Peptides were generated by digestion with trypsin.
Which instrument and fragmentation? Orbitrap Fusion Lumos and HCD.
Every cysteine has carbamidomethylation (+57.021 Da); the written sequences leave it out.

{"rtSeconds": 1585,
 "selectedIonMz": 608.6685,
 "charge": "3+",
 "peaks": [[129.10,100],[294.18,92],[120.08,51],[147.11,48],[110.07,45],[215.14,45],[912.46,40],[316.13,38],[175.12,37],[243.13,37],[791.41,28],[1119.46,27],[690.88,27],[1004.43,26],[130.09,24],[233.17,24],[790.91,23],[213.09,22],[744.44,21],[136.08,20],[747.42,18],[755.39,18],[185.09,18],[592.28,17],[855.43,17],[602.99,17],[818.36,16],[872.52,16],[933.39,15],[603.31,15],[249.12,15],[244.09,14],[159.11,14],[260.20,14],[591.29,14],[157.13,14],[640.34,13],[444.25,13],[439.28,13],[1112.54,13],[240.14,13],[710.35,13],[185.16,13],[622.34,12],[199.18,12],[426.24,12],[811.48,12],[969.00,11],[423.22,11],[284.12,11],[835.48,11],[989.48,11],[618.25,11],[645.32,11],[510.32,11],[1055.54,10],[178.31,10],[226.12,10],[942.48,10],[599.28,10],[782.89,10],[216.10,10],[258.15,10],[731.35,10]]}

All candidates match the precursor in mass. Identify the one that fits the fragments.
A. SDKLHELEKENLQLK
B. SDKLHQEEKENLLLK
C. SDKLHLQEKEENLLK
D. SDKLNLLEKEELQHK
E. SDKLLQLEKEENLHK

A, which is SDKLHELEKENLQLK.

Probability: 99%
Ion assignments: imm. H = 110.07 | y1-H2O = 129.10 | y1-NH3 = 130.09 | y1 = 147.11 | y2 = 260.20 | b4-H2O = 426.24 | b4 = 444.25 | p-NH3+++ = 602.99 | y11++ = 690.88 | b6 = 710.35 | y6 = 744.44 | y12++ = 747.42 | b13++ = 782.89 | y13++ = 811.48 | y7 = 872.52